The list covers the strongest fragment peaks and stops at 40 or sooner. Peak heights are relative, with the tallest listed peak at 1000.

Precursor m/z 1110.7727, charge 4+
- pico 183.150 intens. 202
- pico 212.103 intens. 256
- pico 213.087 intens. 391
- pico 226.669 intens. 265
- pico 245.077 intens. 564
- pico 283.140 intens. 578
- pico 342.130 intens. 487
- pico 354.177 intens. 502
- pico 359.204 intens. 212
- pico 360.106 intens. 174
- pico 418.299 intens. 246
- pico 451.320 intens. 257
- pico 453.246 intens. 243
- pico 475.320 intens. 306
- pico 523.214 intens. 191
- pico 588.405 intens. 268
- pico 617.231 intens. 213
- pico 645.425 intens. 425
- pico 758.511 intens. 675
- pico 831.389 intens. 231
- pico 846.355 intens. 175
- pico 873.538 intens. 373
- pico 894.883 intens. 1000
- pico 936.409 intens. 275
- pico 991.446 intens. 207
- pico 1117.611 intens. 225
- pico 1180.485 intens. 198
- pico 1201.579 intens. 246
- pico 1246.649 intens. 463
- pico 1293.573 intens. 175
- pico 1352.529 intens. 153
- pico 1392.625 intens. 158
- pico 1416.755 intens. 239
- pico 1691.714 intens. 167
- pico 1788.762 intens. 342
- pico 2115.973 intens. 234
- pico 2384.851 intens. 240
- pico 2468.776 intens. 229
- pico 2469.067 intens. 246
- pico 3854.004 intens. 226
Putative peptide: (tmtpro)-LGLGIDEDEVAAEEPNAAVPDEIPPLEGDEDASRMEEVD [probable]
Calculated mass: 4439.0658 Da; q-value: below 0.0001; Order not fixed by the main ion series: E7-D8, V10-A11, A12-I23, P25-E27, G28-D29, E30-D31, A32-D39
Fragment assignments: 936.409 y8, 1180.485 y10, 1352.529 y12, 1691.714 y15, 846.355 y15²⁺, 1788.762 y16, 894.883 y16²⁺, 418.299 b1, 475.320 b2, 588.405 b3, 645.425 b4, 758.511 b5, 873.538 b6, 1117.611 b8, 1246.649 b9, 1416.755 b11, 212.103 int PN, 213.087 int PD, 245.077 int DE, 283.140 int PNA, 342.130 int PDE, 354.177 int PNAA, 360.106 int DED, 453.246 int PNAAV

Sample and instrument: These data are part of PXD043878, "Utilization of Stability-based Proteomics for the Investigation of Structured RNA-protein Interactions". Sample species: Homo sapiens. The sample: strain: LNCaP; material: nuclear lysate. Protease: trypsin. The fragmentation method was HCD, and the measurements were made on Orbitrap Exploris 480.